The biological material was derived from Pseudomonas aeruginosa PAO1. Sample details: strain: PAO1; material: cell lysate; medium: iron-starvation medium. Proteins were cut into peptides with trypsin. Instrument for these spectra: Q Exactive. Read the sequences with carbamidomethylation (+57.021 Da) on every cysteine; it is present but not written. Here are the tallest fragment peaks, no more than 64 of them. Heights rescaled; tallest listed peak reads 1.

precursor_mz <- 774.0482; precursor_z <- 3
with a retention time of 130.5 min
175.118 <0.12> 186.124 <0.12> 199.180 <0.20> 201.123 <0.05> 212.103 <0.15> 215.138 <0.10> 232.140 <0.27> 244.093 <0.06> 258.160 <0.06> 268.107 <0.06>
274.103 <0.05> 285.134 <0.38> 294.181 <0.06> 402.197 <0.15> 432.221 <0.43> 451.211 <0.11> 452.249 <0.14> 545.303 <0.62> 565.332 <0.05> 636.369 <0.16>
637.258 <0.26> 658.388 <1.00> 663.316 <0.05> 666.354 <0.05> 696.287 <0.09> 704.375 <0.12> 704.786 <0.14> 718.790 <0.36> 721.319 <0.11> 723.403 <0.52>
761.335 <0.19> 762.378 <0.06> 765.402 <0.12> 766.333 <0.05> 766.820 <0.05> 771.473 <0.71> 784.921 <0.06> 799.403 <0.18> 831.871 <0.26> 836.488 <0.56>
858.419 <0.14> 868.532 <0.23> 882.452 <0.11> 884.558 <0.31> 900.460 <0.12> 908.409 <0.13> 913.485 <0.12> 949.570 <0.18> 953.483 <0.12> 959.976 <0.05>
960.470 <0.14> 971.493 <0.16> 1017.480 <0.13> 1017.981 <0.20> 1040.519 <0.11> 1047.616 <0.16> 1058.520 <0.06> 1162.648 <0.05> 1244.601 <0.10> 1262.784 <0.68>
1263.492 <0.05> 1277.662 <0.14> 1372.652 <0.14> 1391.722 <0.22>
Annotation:
175.118,y1
232.140,y2
432.221,y4
545.303,y5
658.388,y6
771.473,y7
884.558,y8
1047.616,y9
1162.648,y10
1277.662,y11
1391.722,y12
959.976,y17 2+
1017.480,y18 2+
402.197,b4
721.319,b7
637.258,b12 2+
718.790,b13 2+
831.871,b15 2+
766.333,b14-H2O 2+
766.820,b14-NH3 2+
186.124,internal GK
1017.981,y18 2+ 13C
Top candidate: TGKDGFDAHNDDYLILLAEGR
Match confidence: secure
Modified residues: none | Elemental formula: C101H154N28O35 | Monoisotopic mass: 2319.1131 Da | Backbone bonds with an ion: 14 of 20 | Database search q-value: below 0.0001 | Protein match: Adenosylhomocysteinase (ahcY, Q9I685) | Protein positions: 352-372 | Observed mass: 2319.123 Da | Order not fixed by the main ion series: T1-K3, G5-D7, A8-H9, A18-E19
Likely co-fragmented peptide: AYVGHSLATASADQLISALGTFK (3+, m/z 774.41): y2 294.181, y4 452.249, y5 565.332, y6 636.369, y7 723.403, y8 836.488, b9 900.460, y9 949.570, b10 971.493, b11 1058.520, b14 1372.652